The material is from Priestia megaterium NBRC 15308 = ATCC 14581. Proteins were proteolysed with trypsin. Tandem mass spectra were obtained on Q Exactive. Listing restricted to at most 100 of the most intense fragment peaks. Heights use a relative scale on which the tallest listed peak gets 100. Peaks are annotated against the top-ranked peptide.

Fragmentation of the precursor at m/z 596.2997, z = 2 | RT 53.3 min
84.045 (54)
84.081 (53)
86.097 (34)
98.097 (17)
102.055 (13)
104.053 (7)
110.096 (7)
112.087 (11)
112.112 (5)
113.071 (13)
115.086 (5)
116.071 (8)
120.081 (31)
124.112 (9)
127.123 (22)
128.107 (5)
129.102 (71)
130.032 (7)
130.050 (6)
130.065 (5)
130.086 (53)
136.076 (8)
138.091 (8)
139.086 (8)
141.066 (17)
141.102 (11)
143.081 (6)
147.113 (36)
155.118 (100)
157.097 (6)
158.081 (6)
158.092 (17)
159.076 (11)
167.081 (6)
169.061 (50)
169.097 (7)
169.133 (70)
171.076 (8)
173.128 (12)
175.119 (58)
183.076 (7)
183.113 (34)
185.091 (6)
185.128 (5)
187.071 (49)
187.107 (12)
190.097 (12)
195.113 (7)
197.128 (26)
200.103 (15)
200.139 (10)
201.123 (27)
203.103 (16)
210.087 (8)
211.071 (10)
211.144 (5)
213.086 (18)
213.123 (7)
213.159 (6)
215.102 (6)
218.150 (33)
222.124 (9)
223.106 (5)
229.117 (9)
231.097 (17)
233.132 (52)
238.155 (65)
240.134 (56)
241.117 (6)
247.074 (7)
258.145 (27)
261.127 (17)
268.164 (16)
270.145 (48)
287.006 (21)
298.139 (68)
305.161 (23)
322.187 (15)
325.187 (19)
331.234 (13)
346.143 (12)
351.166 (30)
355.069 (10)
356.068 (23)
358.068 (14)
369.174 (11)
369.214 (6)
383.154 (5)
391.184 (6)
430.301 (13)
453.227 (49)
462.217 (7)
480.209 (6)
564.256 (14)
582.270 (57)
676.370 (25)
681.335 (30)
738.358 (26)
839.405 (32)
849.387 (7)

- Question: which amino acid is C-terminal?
  Lysine, i.e. K.

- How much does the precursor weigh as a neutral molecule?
  1190.585 Da, where the mass equals 2 times (m/z − 1.00728).

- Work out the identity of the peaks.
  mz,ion
129.102,y1-H2O
84.045,E-H2O immonium
130.086,y1-NH3
84.081,K-NH3 immonium
169.061,b2-H2O
187.071,b2
147.113,y1
86.097,L/I immonium
218.150,y2
258.145,a3
201.123,y2-NH3
676.370,y6
331.234,y3
430.301,y4
102.055,a1
159.076,a2
369.174,b4-H2O
200.139,y2-H2O
104.053,M immonium

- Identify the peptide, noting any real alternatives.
  EGVTEMDVLAK
Estimated probability: 99%

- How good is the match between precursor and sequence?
  -0.4 ppm, based on a calculated m/z of 596.2999.

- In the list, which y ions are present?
  y1, y2, y3, y4 and y6.